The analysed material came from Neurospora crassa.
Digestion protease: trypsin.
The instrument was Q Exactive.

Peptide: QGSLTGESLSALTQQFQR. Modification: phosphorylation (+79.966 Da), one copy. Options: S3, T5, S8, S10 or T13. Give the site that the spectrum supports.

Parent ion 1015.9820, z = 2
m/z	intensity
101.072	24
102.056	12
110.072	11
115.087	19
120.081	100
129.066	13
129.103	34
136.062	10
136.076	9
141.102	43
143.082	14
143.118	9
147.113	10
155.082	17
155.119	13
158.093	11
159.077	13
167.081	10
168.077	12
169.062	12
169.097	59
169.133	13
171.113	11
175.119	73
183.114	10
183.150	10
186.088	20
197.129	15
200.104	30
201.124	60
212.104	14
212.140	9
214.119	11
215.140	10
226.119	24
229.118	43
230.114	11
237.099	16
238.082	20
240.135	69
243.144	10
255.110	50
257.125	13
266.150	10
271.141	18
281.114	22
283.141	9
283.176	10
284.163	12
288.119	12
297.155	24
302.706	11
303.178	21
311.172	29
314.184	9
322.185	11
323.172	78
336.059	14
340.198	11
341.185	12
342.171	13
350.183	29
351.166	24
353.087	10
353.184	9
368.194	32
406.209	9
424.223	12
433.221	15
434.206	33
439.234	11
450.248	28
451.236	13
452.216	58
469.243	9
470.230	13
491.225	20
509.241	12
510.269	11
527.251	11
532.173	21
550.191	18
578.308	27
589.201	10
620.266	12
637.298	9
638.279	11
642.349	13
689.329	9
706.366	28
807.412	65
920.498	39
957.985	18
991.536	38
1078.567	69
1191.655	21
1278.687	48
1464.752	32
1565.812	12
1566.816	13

Take b3 at 353.087 and y14 at 1565.812: this evidence fits S3 and not T5. y11 at 1278.687, y13 at 1464.752 and y14 at 1565.812 will fit S3 but will not fit S8. S3, not S10, is consistent with y9 at 1078.567, y11 at 1278.687 and y13 at 1464.752. Localized to S3: QGS(ph)LTGESLSALTQQFQR.

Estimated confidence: 99%
Peak identities:
101.072 a1
102.056 immonium E
120.081 immonium F
158.093 a2
168.077 b2-H2O
169.062 b2-NH3
175.119 y1
186.088 b2
255.110 b3-H3PO4
288.119 int(TGE)
303.178 y2
336.059 b3-NH3
353.087 b3
368.194 b4-H3PO4
433.221 y3-NH3
450.248 y3
469.243 b5-H3PO4
550.191 b5-NH3
578.308 y4
706.366 y5
807.412 y6
920.498 y7
991.536 y8
1078.567 y9
1191.655 y10
1278.687 y11
1464.752 y13
1565.812 y14
1566.816 y14 isotope